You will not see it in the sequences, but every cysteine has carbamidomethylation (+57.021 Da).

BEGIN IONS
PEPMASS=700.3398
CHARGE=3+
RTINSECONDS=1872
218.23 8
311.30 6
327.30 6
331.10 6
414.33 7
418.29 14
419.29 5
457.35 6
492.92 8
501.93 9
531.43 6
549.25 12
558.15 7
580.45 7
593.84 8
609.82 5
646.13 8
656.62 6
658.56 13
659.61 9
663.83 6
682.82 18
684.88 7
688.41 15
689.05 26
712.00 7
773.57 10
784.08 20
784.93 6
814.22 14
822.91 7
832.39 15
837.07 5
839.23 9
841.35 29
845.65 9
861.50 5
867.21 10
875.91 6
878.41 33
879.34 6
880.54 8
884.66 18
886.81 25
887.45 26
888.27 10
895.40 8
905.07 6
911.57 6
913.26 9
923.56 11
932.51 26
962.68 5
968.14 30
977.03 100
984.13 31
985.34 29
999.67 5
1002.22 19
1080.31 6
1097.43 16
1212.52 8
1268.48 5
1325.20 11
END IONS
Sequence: YYQEAEEALDNNQLSLAK
Confidence: 0.99
PTMs: none
Formula: C91H139N23O34
Calculated mass: 2097.9855 Da
Precursor mass error: +5.8 ppm
Share of listed intensity explained: 62%
Backbone bonds with an ion: 13 of 17
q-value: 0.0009
Protein: Lipoprotein (lp_0473, F9UKV7)
Taxon: Lactiplantibacillus plantarum
Neutral mass: 2097.998 Da
Order taken from the database: E4-E6, N12-Q13
Explained peaks: y2 (218.23); y3 (331.10); y4 (418.29); y4 M+1 (419.29); y9(2+) (501.93); y5 (531.43); b9(2+) or y10-H2O(2+) (549.25); y10(2+) (558.15); y11(2+) (593.84); y12(2+) (658.56); b11(2+) (663.83); y7 (773.57); b6 (784.08); y15(2+) (822.91); b14-H2O(2+) (832.39); b14(2+) (841.35); b15-H2O(2+) (875.91); y16-NH3(2+) or y16-H2O(2+) (878.41); b15(2+) (884.66); y16(2+) (886.81); y8 (887.45); y8 M+1 (888.27); b7-H2O (895.40); b7 (913.26); b16-H2O(2+) (932.51); b17-H2O(2+) or y17(2+) (968.14); b17(2+) (977.03); b8 (984.13); b9 (1097.43); b10 (1212.52)

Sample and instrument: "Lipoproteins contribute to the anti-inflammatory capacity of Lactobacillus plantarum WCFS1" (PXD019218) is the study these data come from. The origin of the sample is Lactiplantibacillus plantarum WCFS1. Sample conditions: strain: WCFS1; material: culture supernatant proteins; medium: chemically defined medium; extract: TCA precipitation, SDS-PAGE gel slices; genotype: lgt deletion mutant; fraction: gel slice 5. Proteolytic enzyme: trypsin. MS2 spectra: CID, acquired on LTQ Orbitrap. Fragment tolerance: 0.5 m/z.